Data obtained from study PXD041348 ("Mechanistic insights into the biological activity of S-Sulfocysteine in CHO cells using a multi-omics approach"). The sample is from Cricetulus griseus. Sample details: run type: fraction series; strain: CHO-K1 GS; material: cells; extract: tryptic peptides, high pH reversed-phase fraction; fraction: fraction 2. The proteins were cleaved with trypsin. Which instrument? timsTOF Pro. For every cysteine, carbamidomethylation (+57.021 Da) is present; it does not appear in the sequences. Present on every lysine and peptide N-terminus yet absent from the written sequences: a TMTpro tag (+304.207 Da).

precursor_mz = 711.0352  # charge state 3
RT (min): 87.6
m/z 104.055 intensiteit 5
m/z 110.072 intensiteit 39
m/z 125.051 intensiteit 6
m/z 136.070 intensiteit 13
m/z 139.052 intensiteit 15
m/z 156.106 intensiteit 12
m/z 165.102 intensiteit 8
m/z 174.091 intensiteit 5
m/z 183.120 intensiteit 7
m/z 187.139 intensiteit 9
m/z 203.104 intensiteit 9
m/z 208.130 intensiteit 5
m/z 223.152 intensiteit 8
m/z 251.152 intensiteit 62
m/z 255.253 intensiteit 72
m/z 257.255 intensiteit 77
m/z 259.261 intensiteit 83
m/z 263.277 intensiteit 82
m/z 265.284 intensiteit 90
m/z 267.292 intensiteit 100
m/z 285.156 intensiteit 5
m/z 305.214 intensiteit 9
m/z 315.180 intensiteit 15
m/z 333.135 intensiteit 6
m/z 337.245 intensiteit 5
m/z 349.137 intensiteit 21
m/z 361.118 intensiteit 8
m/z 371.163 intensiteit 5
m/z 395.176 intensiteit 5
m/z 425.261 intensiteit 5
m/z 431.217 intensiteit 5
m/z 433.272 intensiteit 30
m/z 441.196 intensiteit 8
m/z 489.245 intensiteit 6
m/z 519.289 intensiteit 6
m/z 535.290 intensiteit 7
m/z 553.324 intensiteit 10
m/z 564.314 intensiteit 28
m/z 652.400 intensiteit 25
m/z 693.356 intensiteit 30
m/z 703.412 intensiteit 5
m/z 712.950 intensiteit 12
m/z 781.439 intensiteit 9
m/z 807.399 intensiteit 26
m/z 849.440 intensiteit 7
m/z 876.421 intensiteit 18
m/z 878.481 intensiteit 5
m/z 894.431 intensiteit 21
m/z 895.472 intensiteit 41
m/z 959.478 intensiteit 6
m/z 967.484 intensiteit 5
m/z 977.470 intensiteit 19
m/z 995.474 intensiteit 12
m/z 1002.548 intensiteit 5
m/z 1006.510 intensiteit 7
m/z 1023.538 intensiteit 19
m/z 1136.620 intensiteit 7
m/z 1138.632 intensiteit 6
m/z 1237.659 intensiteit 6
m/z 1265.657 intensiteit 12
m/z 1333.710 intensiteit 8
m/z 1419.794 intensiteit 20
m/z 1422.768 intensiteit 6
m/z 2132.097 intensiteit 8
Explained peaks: [(425.261, "y3"), (553.324, "y4"), (652.400, "y5"), (781.439, "y6"), (895.472, "y7"), (1023.538, "y8"), (1136.620, "y9"), (1237.659, "y10"), (433.272, "b1"), (564.314, "b2"), (693.356, "b3"), (807.399, "b4"), (894.431, "b5"), (995.474, "b6"), (1006.510, "y8-NH3"), (876.421, "b5-H2O"), (977.470, "b6-H2O"), (967.484, "a6"), (104.055, "immonium M"), (110.072, "immonium H"), (305.214, "tag ion")]
Rank 1: QMENSTLQNEVQHLR
Confidence in the match: almost certain, 99%
Modifications: only the fixed ones | Monoisotopic mass: 2130.0812 Da | Precursor error: +1.2 ppm | Share of listed intensity explained: 30% | Cleavages seen: 12 of 14 | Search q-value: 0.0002 | Neutral mass: 2130.084 Da | Residues the ladder does not order: H13-R15